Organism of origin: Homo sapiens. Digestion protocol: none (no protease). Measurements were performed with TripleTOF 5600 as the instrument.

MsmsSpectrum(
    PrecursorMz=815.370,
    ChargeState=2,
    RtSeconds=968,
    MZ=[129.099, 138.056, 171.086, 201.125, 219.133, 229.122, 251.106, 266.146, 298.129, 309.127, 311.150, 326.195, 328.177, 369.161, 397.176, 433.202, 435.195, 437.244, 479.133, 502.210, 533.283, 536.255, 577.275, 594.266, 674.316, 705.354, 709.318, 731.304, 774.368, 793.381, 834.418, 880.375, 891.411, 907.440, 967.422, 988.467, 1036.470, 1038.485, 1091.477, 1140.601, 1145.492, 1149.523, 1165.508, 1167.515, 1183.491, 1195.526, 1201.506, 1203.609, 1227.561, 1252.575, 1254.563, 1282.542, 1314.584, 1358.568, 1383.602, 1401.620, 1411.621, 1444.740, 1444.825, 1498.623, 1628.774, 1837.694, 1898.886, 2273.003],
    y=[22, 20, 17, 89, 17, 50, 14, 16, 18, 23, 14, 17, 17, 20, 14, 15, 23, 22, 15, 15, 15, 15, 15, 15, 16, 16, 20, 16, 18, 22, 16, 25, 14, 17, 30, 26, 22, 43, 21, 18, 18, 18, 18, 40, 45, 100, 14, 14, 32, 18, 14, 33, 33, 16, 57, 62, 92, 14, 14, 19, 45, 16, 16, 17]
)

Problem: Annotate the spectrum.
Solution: 219.133 = y2, 1227.561 = y11, 1314.584 = y12, 1401.620 = y13, 229.122 = b2, 1195.526 = b11, 1282.542 = b12, 1411.621 = b13, 1498.623 = b14, 1383.602 = y13-18, 201.125 = a2, 1254.563 = a12

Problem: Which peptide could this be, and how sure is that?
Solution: DISSSTSRTMESESL
Conf.: 99%

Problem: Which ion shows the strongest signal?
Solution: The annotation at m/z 1195.526 is b11, which stands for the first 11 residues (DISSSTSRTME), charge 1+.

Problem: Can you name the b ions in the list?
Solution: b2, b11, b12, b13 and b14.